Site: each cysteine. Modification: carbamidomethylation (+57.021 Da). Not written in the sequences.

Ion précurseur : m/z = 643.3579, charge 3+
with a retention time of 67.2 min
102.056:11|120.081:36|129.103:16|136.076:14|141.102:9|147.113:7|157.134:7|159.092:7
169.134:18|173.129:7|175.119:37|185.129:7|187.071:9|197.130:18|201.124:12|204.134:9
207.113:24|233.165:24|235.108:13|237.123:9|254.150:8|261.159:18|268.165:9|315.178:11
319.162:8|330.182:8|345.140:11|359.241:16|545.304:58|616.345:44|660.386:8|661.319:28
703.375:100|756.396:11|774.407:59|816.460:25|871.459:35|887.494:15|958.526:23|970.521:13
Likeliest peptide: IGTM(ox)IELPVAALSAGEIAR (prob. 99%)
PTMs: oxidation on M4; Theoretical neutral mass: 1927.0448 Da; Explained intensity: 72%; Cleavages seen: 11 of 18; Order not fixed by the main ion series: I1-E6, G15-E16, I17-A18
Peak annotations: 102.056 Imm-E, 157.134 int AL-CO, 169.134 int PV-CO, 173.129 int LS-CO, 175.119 y1+, 185.129 int AL, 187.071 int GE, 197.130 int PV, 201.124 int LS, 254.150 b3-H2O+, 268.165 int PVA, 345.140 int SAGE, 359.241 y3+, 545.304 y5+, 616.345 y6+, 661.319 b6+, 703.375 y7+, 756.396 b7-H2O+, 774.407 b7+, 816.460 y8+, 871.459 b8+, 887.494 y9+, 958.526 y10+, 970.521 b9+

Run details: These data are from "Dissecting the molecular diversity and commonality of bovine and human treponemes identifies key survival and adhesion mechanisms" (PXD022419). Conditions of this sample: material: cell pellet. enzyme=trypsin. Analysis was carried out on Q Exactive.